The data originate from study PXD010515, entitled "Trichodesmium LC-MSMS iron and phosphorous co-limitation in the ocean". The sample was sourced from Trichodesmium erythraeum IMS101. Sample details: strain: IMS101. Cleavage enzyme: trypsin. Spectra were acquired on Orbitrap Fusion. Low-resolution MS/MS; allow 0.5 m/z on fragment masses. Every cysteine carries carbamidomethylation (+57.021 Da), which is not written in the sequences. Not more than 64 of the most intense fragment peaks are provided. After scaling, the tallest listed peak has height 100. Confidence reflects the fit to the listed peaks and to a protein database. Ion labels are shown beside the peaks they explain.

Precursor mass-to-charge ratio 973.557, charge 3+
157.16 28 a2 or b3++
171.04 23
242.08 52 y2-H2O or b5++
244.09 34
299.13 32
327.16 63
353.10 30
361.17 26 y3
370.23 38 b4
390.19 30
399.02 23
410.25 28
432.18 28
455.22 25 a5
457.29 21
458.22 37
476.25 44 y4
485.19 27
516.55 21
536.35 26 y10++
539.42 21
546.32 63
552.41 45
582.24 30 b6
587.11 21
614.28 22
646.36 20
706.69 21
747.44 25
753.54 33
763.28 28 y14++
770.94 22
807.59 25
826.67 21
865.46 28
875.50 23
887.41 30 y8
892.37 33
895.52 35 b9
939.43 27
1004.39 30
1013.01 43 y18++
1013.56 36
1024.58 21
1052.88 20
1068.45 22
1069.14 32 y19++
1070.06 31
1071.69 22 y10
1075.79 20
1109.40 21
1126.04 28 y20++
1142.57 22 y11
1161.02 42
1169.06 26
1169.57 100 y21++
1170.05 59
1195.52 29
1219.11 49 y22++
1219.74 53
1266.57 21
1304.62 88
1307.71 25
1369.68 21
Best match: ALQGLVSLLLEQERPEAAIGLLQDTLK
Confidence: probable
Modified residues: none
Monoisotopic mass: 2917.6488 Da
Cleavages seen: 12 of 26
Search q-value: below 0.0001
Observed mass: 2917.649 Da
Residues the ladder does not order: A1-G4, L10-E13, R14-E16, A18-I19, G20-Q23, T25-K27